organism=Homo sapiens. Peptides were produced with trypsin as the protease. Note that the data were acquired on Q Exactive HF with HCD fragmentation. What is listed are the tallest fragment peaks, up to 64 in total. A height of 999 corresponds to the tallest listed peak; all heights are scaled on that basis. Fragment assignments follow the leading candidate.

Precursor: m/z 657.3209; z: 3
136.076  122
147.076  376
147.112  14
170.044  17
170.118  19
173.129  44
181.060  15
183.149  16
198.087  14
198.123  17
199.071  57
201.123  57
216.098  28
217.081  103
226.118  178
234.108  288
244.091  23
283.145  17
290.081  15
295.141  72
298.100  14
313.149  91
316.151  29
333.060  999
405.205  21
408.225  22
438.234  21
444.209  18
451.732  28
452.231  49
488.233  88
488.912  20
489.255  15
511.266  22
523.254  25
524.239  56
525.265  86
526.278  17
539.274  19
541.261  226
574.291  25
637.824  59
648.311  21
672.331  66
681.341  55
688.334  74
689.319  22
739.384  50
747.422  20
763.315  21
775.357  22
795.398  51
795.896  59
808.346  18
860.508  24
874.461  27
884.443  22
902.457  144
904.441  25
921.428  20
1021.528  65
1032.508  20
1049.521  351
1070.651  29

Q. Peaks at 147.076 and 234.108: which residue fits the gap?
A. The step is 87.032; serine (S) has residue mass 87.032 and matches it.

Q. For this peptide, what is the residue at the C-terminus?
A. Glutamine (Q)

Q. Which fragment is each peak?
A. y1 +Q = 147.076, y2 +S = 234.108, y8 = 921.428, b4 = 539.274, b6 +SL = 739.384, b7 +Y = 902.457, b7^2 = 451.732, b8 +F = 1049.521, b8^2 = 525.265, b10^2 +PQ = 637.824, b11^2 +S = 681.341, b13^2 +LD = 795.398, y2-H2O = 216.098, y2-NH3 = 217.081, b7-H2O = 884.443, b8-NH3 = 1032.508, b11-H2O^2 = 672.331, a7 = 874.461, a8 = 1021.528, int. SL-CO = 173.129, int. PQ-CO = 198.123, int. SL = 201.123, int. PQ = 226.118, int. PQS-H2O = 295.141, int. PQS = 313.149, int. SLD = 316.151, int. QSLD = 444.209, int. PQSLD = 541.261, int. PQSLDF = 688.334, Imm-Y = 136.076, b13^2+i = 795.896

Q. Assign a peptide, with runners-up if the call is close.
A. KIC[Carbamidomethyl]HSLYFPQSLDFSQ, probability 99%

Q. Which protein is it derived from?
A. Ubl carboxyl-terminal hydrolase 18 (USP18, Q9UMW8), residues 268 to 283.